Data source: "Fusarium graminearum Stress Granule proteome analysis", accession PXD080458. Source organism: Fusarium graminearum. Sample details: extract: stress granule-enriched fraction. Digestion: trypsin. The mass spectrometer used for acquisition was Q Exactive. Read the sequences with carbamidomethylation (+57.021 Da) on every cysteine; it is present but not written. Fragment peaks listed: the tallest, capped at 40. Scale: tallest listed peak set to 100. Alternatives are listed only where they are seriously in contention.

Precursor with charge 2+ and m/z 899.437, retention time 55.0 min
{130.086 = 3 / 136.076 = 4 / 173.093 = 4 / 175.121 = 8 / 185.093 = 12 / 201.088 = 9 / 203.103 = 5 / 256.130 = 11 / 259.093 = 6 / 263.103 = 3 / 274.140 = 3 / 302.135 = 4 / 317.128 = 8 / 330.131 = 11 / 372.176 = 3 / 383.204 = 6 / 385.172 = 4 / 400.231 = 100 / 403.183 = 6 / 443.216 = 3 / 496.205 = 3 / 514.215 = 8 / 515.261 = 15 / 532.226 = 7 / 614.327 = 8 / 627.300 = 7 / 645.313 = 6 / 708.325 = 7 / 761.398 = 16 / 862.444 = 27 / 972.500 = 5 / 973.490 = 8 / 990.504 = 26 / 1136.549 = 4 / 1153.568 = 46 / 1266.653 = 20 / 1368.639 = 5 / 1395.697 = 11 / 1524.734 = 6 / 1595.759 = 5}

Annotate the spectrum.
imm(Y) = 136.08 | int. TA = 173.09 | y1+ = 175.12 | b2-H2O+ = 185.09 | int. AE = 201.09 | b2+ = 203.10 | b3-H2O+ = 256.13 | int. EE = 259.09 | b3+ = 274.14 | int. TAE = 302.14 | int. AEE = 330.13 | int. EEL = 372.18 | y3-NH3+ = 383.20 | b4-H2O+ = 385.17 | y3+ = 400.23 | b4+ = 403.18 | int. AEEL = 443.22 | b5-H2O+ = 514.22 | y4+ = 515.26 | b5+ = 532.23 | y5+ = 614.33 | b6-H2O+ = 627.30 | b6+ = 645.31 | y6+ = 761.40 | y7+ = 862.44 | y8-H2O+ = 972.50 | y8+ = 990.50 | y9-NH3+ = 1136.55 | y9+ = 1153.57 | y10+ = 1266.65 | y11+ = 1395.70 | y12+ = 1524.73 | y13+ = 1595.76

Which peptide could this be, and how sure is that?
TTAEELYQTFVDPQR - near certain, 99%

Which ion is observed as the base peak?
You are looking at y3+ at m/z 400.231, which corresponds to the last 3 residues (PQR), charge 1+.

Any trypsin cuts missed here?
No, none.

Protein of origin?
Uncharacterized protein (MDCFG202_LOCUS369303, A0A8H3JNX3, Gibberella zeae), residues 201 to 215 (shared; other genes: 1).